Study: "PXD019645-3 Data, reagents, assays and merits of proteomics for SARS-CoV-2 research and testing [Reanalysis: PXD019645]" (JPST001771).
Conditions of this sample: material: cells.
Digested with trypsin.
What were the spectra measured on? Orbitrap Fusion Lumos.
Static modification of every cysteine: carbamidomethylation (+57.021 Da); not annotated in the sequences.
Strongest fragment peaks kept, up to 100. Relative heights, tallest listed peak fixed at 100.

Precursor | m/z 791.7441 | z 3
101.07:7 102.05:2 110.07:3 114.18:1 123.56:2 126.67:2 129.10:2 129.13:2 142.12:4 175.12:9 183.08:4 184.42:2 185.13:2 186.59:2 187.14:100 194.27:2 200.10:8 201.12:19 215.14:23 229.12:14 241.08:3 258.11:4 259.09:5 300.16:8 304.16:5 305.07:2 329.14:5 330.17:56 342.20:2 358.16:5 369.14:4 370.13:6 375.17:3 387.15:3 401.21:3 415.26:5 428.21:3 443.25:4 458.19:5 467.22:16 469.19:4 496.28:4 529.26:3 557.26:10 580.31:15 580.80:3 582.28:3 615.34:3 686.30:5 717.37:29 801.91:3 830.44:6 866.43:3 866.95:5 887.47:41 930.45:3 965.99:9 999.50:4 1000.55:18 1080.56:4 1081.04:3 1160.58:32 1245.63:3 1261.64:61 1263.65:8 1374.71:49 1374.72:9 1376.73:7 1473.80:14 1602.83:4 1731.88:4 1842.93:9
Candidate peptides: {"TIDIAQEEVLTCLGIHLYER": 0.99}
Mods: only the fixed ones
Elemental formula: C104H169N27O34S
Calculated mass: 2372.2046 Da
Precursor error: +2.5 ppm
Explained intensity: 80%
Backbone bonds with an ion: 17 of 19
Neutral mass: 2372.210 Da
Order not shown by the fragments: T1-I2, A5-Q6
Labelled peaks:
* 175.12 = y(1)
* 304.16 = y(2)
* 467.22 = y(3)
* 580.31 = y(4)
* 717.37 = y(5)
* 830.44 = y(6)
* 887.47 = y(7)
* 1000.55 = y(8)
* 1160.58 = y(9)
* 580.80 = y(9)++
* 1261.64 = y(10)
* 1374.72 = y(11)
* 1473.80 = y(12)
* 1602.83 = y(13)
* 801.91 = y(13)++
* 1731.88 = y(14)
* 866.43 = y(14)++
* 965.99 = y(16)++
* 215.14 = b(2)
* 330.17 = b(3)
* 443.25 = b(4)
* 999.50 = b(9)
* 1842.93 = y(15)-NH3
* 496.28 = b(5)-H2O
* 187.14 = a(2)
* 415.26 = a(4)
* 185.13 = IA internal
* 200.10 = AQ internal
* 201.12 = ID-CO internal
* 229.12 = ID internal
* 241.08 = EE-H2O internal
* 258.11 = QE internal
* 259.09 = EE internal
* 300.16 = DIA internal
* 329.14 = AQE internal
* 342.20 = IDI internal
* 358.16 = EEV internal
* 369.14 = QEE-H2O internal
* 375.17 = LTC internal
* 387.15 = QEE internal
* 428.21 = DIAQ internal
* 458.19 = AQEE internal
* 101.07 = imm. Q
* 102.05 = imm. E
* 110.07 = imm. H